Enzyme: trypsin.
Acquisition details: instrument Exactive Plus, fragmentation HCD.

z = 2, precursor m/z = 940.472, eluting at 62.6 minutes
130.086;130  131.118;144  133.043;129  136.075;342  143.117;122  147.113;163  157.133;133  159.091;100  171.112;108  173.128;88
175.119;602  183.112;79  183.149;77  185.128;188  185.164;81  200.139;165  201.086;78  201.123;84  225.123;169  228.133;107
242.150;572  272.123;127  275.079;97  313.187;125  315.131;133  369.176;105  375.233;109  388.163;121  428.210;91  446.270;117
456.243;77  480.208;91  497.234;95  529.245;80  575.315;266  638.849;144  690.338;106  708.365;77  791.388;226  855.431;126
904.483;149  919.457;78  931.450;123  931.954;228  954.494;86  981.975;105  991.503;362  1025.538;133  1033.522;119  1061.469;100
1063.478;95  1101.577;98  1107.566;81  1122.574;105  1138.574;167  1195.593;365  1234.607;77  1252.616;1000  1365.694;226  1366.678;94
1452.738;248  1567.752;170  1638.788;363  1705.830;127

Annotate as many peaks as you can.
175.119	y1
375.233	y3
446.270	y4
575.315	y5
690.338	y6
791.388	y7
904.483	y8
991.503	y9
1138.574	y10
1195.593	y11
1252.616	y12
1365.694	y13
1452.738	y14
1567.752	y15
1638.788	y16
242.150	b2
313.187	b3
428.210	b4
1705.830	b17
1234.607	y12-H2O
225.123	b2-NH3
497.234	b5-H2O
931.954	p-NH3^2
143.117	internal LG-CO
171.112	internal LG
173.128	internal SL-CO
183.112	internal SL-H2O
201.086	internal EA
201.123	internal SL
228.133	internal LGG
315.131	internal QAD

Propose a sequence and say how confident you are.
IQADSLGGFSLTDEASLR
Chance of being right: 0.99
Lower-ranked matches: none found

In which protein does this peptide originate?
HepT-like domain-containing protein (Moth_2318, Q2RG34), residues 36 to 53 (not unique: other genes encoding it, 3).